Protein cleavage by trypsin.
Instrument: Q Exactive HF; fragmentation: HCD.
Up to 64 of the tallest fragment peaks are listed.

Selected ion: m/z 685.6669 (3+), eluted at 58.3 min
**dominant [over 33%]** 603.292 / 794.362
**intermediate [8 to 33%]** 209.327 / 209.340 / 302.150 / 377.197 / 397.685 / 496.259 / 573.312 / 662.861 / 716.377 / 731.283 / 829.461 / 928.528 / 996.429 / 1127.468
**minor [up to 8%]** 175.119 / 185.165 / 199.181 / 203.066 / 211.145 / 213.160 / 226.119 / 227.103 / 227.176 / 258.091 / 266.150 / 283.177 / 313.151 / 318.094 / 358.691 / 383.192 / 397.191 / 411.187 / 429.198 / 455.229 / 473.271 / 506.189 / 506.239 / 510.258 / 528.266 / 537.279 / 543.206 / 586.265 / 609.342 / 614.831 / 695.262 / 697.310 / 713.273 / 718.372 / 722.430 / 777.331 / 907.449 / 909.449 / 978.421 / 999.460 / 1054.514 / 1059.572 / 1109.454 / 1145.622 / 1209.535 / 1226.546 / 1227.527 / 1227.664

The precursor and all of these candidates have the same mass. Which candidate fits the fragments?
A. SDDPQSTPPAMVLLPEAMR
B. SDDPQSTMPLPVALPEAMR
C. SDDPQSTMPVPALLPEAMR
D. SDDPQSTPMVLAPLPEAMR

The answer is A.

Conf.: 99%
Fragment annotation:
175.119 → y_1
185.165 → internal VL-CO
199.181 → internal LL-CO
203.066 → b_2
211.145 → internal LP
213.160 → internal VL
226.119 → internal PQ
227.103 → internal PE
227.176 → internal LL
266.150 → internal PPA
302.150 → y_5 2+
313.151 → internal PQS
318.094 → b_3
358.691 → y_6 2+
377.197 → y_3
383.192 → internal STPP
397.191 → internal PPAM
496.259 → internal PPAMV
506.239 → y_4
543.206 → b_5
586.265 → y_5-NH3
603.292 → y_5
609.342 → internal PPAMVL
662.861 → y_12 2+
713.273 → b_7-H2O
716.377 → y_6
731.283 → b_7
829.461 → y_7
928.528 → y_8
978.421 → b_10-H2O
996.429 → b_10
1059.572 → y_9
1109.454 → b_11-H2O
1127.468 → b_11
1226.546 → b_12
1227.664 → y_11